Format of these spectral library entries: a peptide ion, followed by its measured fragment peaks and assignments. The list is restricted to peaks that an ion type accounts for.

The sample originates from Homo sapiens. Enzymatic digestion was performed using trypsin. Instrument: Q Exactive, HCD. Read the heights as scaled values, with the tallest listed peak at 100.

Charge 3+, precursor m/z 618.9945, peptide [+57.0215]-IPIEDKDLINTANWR
102.0549	2	imm E
143.1179	100	a1
175.1194	6	y1
183.1492	19	int(PI-CO)
200.1394	2	int(IN-CO)
201.1238	8	int(DL-CO)
211.1443	9	int(PI)
216.0970	4	int(NT)
228.1344	2	int(IN)
229.1185	3	int(DL)
240.1716	2	a2
244.1291	3	int(DK)
268.1650	4	b2
340.1873	4	int(PIE)
361.1983	2	y2
455.2142	4	int(PIED)
475.2415	4	y3
546.2785	7	y4
583.3070	3	int(PIEDK)
647.3253	10	y5
698.3368	4	int(PIEDKD)
737.8695	3	y12^2
761.3685	24	y6
794.4063	2	y13^2
842.9353	8	y14^2
874.4536	9	y7
987.5255	5	y8
1102.5665	9	y9
1230.6512	2	y10
1345.6914	3	y11
Probability: 0.90